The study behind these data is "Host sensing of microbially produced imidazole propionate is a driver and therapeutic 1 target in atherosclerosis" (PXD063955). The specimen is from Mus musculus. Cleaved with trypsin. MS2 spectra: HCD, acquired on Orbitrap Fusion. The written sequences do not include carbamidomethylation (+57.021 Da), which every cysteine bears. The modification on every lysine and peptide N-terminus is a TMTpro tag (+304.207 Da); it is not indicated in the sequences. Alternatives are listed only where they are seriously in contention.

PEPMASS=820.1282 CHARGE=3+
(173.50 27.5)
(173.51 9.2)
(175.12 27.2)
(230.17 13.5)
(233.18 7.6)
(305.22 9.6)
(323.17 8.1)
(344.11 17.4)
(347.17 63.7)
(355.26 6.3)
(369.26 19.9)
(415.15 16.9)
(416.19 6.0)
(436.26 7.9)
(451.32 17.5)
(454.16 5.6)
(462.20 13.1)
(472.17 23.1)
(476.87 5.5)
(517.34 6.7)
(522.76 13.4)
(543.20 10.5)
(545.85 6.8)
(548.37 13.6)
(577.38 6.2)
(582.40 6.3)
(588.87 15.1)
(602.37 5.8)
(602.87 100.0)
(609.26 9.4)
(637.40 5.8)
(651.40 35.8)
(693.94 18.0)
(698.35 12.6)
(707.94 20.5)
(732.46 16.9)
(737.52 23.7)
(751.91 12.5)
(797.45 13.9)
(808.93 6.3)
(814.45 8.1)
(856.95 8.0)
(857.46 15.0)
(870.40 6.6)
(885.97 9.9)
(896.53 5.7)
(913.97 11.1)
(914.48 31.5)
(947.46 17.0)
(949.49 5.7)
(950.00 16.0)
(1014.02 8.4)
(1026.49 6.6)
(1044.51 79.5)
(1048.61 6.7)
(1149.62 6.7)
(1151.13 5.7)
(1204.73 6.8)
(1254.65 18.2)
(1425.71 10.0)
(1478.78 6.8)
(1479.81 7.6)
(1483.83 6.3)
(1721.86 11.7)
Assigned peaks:
  175.12 y1 +R
  347.17 y3 +GD
  462.20 y4 +N(deam)
  609.26 y5 +F
  947.46 y8 +PQI
  1044.51 y9 +P
  522.76 y9²⁺
  1254.65 y11 +PL
  1425.71 y13 +GN
  1721.86 y16 +PAQ
  737.52 b1 +K
  369.26 b1²⁺
  517.34 b4²⁺ +PAQ
  545.85 b5²⁺ +G
  1204.73 b6 +N
  602.87 b6²⁺
  651.40 b7²⁺ +P
  707.94 b8²⁺ +L
  814.45 precursor-NH3³⁺
  323.17 internal-PPQ
  436.26 internal-LPPQ
  698.35 internal-PPQIFN(deam)
  305.22 tag ion
Likeliest peptide: KPAQGNPLPPQIFN(deam)GDR (prob. 99%)
Mass error: +0.1 ppm; Intensity explained: 54%; Bonds covered: 11 of 16; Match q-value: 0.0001; From protein: SH3 domain-binding glutamic acid-rich-like protein 2 (Sh3bgrl2, Q8BG73); Protein positions: 58-74; Precursor neutral mass: 2457.363 Da